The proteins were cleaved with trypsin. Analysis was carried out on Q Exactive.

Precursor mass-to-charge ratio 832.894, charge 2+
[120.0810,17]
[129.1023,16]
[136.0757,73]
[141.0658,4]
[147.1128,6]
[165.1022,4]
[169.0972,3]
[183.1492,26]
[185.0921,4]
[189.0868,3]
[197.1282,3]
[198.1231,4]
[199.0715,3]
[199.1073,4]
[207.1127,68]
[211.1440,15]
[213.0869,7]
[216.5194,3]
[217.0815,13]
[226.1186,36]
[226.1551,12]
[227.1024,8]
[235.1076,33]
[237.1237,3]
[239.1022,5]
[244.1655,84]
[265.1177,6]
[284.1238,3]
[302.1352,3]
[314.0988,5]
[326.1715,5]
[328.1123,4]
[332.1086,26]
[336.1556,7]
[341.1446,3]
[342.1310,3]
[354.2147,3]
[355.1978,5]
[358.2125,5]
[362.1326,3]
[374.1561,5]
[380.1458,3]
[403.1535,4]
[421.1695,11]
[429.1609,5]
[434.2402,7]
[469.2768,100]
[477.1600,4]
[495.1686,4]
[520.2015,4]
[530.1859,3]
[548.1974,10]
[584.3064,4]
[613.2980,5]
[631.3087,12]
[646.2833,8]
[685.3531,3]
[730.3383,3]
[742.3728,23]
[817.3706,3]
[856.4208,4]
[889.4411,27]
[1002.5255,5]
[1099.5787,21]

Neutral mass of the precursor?
Take the m/z, subtract 1.00728, multiply what remains by 2, and you get 1663.773 Da.

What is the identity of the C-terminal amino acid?
Lysine, written K.

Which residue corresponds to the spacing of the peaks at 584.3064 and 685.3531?
The match is threonine (T): gap 101.0467, residue mass 101.0477.

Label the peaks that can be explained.
147.1128,y1
244.1655,y2
469.2768,y4
584.3064,y5
685.3531,y6
742.3728,y7
889.4411,y8
1002.5255,y9
1099.5787,y10
235.1076,b2
336.1556,b3
129.1023,y1-H2O
226.1551,y2-H2O
354.2147,y3-H2O
355.1978,y3-NH3
548.1974,b5-H2O
207.1127,a2
183.1492,internal-PI-CO
185.0921,internal-DP-CO
189.0868,internal-TD-CO
198.1231,internal-PQ-CO
199.0715,internal-TD-H2O
211.1440,internal-PI
213.0869,internal-DP
217.0815,internal-TD
226.1186,internal-PQ
237.1237,internal-YT-CO
265.1177,internal-YT
314.0988,internal-TDD-H2O
326.1715,internal-DPI
328.1123,internal-DDP
332.1086,internal-TDD
341.1446,internal-DPQ
358.2125,internal-PIF
362.1326,internal-YTD-H2O
380.1458,internal-YTD
421.1695,internal-FGTD
429.1609,internal-TDDP
495.1686,internal-YTDD
631.3087,internal-PIFGTD
120.0810,imm(F)
136.0757,imm(Y)

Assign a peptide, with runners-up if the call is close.
* AYTDDPIFGTDPQPK, firm

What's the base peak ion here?
At m/z 469.2768 the ion is y4, which denotes the last 4 residues (PQPK), charge 1+.

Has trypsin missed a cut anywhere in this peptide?
No.

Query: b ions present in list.
b2 and b3.